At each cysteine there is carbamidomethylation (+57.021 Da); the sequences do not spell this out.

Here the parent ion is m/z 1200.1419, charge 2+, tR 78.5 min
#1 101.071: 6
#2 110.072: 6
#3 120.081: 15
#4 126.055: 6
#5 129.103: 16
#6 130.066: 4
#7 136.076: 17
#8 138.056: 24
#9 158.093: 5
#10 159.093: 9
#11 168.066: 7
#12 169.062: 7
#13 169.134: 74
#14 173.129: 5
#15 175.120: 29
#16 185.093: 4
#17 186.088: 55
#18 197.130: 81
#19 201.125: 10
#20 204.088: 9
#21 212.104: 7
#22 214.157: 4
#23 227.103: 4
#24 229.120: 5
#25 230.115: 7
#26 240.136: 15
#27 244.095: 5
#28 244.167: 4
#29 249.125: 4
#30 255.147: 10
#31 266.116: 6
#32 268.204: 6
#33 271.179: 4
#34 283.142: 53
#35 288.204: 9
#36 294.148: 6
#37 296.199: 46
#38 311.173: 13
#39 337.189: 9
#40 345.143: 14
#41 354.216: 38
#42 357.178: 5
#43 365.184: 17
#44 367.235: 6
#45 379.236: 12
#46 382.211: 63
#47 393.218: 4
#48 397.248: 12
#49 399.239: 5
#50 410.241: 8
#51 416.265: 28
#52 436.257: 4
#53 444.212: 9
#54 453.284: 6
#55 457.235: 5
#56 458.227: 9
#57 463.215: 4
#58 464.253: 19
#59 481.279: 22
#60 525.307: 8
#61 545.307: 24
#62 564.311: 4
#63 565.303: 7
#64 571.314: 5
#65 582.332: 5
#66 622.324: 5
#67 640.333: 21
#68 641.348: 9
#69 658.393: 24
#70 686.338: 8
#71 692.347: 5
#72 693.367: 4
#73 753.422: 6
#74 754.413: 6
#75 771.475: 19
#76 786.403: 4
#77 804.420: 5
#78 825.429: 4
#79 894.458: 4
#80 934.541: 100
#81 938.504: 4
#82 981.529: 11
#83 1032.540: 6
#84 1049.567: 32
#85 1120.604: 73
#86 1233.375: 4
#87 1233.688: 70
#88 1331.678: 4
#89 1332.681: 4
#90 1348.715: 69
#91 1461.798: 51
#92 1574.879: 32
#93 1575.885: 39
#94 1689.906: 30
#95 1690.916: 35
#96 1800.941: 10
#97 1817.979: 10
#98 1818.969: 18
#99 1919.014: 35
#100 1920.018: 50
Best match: ANPVVTQDLLDIADYLLEQIR
Certainty: confident
Not ruled out: n/a
Modifications: none | Molecular formula: C107H175N27O35 | Calculated mass: 2398.2744 Da | Precursor error: -2.1 ppm | Backbone bonds with an ion: 19 of 20 | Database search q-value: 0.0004 | Protein match: Apolipoprotein B-100 isoform X1 (APOB, A0A6J2FF83) | Location: 451-471 | Organism: Zalophus californianus | Precursor neutral mass: 2398.269 Da | Residues the ladder does not order: A1-N2
Matched peaks: {"934.541": "y7", "197.130": "int(PV)", "169.134": "int(PV-CO)", "1120.604": "y9", "1233.688": "y10", "1348.715": "y11", "382.211": "b4", "186.088": "b2", "283.142": "b3", "1461.798": "y12", "1920.018": "y16 iso1", "296.199": "int(PVV)", "1575.885": "y13 iso1", "354.216": "a4", "1919.014": "y16", "1690.916": "y14 iso1", "1574.879": "y13", "1049.567": "y8", "1689.906": "y14", "175.120": "y1", "416.265": "y3", "545.307": "y4", "658.393": "y5", "481.279": "b5", "640.333": "int(PVVTQD)", "771.475": "y6", "464.253": "b5-NH3", "1818.969": "y15 iso1", "365.184": "b4-NH3", "136.076": "Imm-Y", "345.143": "int(TQD)", "311.173": "int(NPV)", "397.248": "int(PVVT)", "201.125": "int(VT)", "1800.941": "y15-NH3", "255.147": "a3", "1817.979": "y15", "288.204": "y2", "444.212": "int(VTQD)", "458.227": "int(TQDL)", "410.241": "int(NPVV)", "525.307": "int(PVVTQ)", "169.062": "b2-NH3", "230.115": "int(TQ)", "565.303": "b6-NH3", "212.104": "int(NP)", "101.071": "Imm-Q", "266.116": "b3-NH3", "453.284": "a5", "1032.540": "y8-NH3", "173.129": "int(VT-CO)", "229.120": "int(DL)", "357.178": "int(QDL)", "158.093": "a2", "582.332": "b6", "244.095": "int(QD)", "399.239": "y3-NH3", "938.504": "b9", "1332.681": "y11-NH3 iso1", "1331.678": "y11-NH3", "564.311": "b6-H2O", "271.179": "y2-NH3", "693.367": "b7-NH3"}

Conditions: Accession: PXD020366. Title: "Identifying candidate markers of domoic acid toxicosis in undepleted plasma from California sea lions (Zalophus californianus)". Species of origin: Zalophus californianus. Experimental condition: material: plasma, undepleted. Cleaved with trypsin. Instrument = Orbitrap Fusion Lumos.